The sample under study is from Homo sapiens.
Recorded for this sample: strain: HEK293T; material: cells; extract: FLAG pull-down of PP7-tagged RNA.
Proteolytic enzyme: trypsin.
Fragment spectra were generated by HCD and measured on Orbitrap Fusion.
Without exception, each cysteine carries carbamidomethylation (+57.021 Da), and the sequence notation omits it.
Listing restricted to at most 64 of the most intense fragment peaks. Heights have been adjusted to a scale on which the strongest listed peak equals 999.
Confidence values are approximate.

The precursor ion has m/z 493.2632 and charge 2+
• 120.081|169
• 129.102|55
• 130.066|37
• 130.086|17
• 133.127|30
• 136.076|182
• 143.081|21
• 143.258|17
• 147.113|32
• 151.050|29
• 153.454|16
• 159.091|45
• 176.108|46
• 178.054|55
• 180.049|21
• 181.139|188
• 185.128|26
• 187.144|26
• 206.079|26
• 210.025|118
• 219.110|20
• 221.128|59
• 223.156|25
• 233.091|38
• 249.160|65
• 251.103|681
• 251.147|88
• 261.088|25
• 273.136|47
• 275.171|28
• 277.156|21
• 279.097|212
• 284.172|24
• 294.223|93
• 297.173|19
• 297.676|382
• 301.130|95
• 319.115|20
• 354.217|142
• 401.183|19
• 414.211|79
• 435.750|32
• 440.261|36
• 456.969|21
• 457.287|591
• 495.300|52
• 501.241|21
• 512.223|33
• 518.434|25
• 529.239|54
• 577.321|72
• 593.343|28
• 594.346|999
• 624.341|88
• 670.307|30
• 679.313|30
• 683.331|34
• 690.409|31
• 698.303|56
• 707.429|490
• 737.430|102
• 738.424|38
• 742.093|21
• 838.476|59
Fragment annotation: 594.346 y4, 251.103 a2, 457.287 y3, 707.429 y5, 297.676 y4²⁺, 279.097 b2, 181.139 y1, 136.076 Imm-Y, 354.217 y5²⁺, 301.130 internal HY, 294.223 y2, 414.211 internal YLH, 577.321 y4-NH3, 249.160 internal YL-CO, 529.239 b4, 273.136 internal HY-CO, 440.261 y3-NH3, 435.750 y6²⁺, 690.409 y5-NH3, 261.088 b2-H2O, 277.156 internal YL
Interpretation: DYLHYIR[Label:13C(6)] (secure, 99%)
Modifications: a heavy SILAC label on R7; Molecular formula: C40[13C]6H66N12O12; Bond coverage: 6 of 6; Protein: Small ribosomal subunit protein uS17 (RPS11, P62280); Location: 91-97; Protein's organism: Homo sapiens; Precursor neutral mass: 984.512 Da; Residues whose order the peaks leave open: none